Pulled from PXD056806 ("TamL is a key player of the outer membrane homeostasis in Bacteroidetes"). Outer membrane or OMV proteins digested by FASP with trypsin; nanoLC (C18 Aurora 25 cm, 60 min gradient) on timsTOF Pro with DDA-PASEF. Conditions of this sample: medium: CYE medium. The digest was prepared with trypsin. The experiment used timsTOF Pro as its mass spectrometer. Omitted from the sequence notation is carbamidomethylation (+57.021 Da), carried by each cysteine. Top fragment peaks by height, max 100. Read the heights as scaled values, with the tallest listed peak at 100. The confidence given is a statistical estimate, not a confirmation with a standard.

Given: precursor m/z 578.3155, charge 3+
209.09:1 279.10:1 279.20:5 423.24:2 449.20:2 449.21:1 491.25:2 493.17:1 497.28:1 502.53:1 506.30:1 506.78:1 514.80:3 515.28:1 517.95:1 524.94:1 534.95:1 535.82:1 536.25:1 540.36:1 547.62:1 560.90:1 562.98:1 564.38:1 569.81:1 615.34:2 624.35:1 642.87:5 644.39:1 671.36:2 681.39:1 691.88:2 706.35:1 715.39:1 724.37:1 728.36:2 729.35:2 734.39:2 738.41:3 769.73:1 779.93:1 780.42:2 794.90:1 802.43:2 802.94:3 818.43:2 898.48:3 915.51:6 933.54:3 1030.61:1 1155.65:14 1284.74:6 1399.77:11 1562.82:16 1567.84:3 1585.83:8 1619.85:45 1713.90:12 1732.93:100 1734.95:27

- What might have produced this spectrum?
  LGYDKQLNEDLRIR, 0.99

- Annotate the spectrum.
  y4^2+ at 279.20, b4 at 449.21, y8^2+ at 514.80, y4-NH3 at 540.36, y9-H2O^2+ at 569.81, y10^2+ at 642.87, y11-NH3^2+ at 691.88, b7 at 818.43, y7-NH3 at 898.48, y7 at 915.51, y10 at 1284.74, y11 at 1399.77, y12 at 1562.82, y13 at 1619.85, precursor at 1732.93